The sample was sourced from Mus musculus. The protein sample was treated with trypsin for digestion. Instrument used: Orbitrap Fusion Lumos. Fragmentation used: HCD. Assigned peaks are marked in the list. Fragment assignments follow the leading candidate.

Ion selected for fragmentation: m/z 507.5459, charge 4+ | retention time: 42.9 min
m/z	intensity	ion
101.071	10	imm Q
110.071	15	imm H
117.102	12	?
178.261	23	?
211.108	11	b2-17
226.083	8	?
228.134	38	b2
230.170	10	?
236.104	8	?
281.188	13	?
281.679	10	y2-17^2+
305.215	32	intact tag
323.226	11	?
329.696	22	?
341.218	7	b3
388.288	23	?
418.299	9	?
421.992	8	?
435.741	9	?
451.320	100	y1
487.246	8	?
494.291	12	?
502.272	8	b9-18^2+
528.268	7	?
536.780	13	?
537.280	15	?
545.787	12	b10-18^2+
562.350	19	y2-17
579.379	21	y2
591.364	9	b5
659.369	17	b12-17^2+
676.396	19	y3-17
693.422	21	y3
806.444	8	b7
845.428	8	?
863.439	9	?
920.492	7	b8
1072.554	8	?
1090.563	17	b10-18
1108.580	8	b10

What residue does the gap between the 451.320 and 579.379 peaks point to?
The difference is 128.059, which corresponds to glutamine (Q), residue mass 128.059.

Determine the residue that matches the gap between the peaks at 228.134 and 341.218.
Observed difference: 113.084. Matching residue: leucine or isoleucine (L/I). Residue mass: 113.084.

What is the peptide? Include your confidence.
VQLLHSQNTSLINQK[TMTpro] - near certain

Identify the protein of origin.
Myosin-6 (Myh6, Q02566), residues 1715 to 1729; number of other genes with the same peptide: 1.

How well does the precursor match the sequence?
By calculation the m/z is 507.5447, which means an error of +2.4 ppm.

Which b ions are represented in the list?
b2, b3, b5, b7, b8 and b10.